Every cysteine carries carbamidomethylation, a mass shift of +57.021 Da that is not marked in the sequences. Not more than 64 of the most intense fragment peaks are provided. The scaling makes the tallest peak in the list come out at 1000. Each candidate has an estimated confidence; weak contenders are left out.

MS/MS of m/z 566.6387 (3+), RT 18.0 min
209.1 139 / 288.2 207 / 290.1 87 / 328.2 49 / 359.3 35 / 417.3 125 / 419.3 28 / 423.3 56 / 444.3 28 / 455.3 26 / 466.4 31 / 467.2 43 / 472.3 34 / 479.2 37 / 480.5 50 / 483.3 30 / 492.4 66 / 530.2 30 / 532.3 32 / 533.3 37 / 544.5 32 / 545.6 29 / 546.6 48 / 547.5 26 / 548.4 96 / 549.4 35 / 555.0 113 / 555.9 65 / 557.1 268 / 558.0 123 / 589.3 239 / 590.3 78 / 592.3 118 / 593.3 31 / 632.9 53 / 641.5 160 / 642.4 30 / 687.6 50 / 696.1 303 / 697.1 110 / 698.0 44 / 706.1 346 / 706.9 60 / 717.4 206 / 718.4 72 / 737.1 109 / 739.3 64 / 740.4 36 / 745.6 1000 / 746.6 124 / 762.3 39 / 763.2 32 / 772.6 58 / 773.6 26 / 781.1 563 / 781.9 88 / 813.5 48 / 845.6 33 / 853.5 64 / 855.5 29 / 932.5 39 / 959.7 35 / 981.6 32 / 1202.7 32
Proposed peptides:
1. HAVGNIFNKKGDELR	high, 99%
Chemical formula: C74H120N24O22
Mass error: -3.9 ppm
Share of listed intensity explained: 66%
From protein: General stress protein 17M (yflT, P80241)
Position in protein: 62-76
Precursor neutral mass: 1696.894 Da
Stretches of unproven order: G4-N5
Fragment annotation: 209.1 = b2, 288.2 = y2, 290.1 = b3-H2O, 359.3 = y6²⁺, 417.3 = y3, 423.3 = y7²⁺, 479.2 = b5, 480.5 = y8²⁺, 532.3 = y4, 589.3 = y5, 590.3 = y5 iso1, 592.3 = b6, 593.3 = b6 iso1, 641.5 = b12²⁺, 696.1 = y12²⁺, 706.1 = b13²⁺, 717.4 = y6, 718.4 = y6 iso1, 739.3 = b7, 740.4 = b7 iso1, 745.6 = y13²⁺, 762.3 = b14²⁺, 781.1 = y14²⁺, 845.6 = y7, 853.5 = b8, 959.7 = y8, 981.6 = b9

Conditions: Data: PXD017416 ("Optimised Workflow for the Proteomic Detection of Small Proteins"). The sample was sourced from Bacillus subtilis subsp. subtilis str. 168. Sample conditions: strain: 168 trp+; material: cells (intracellular proteins); extract: Arg-C digest; method: LTQ Orbitrap Elite, CID. The data were collected using CID fragmentation. Low-resolution MS/MS; allow 0.5 m/z on fragment masses.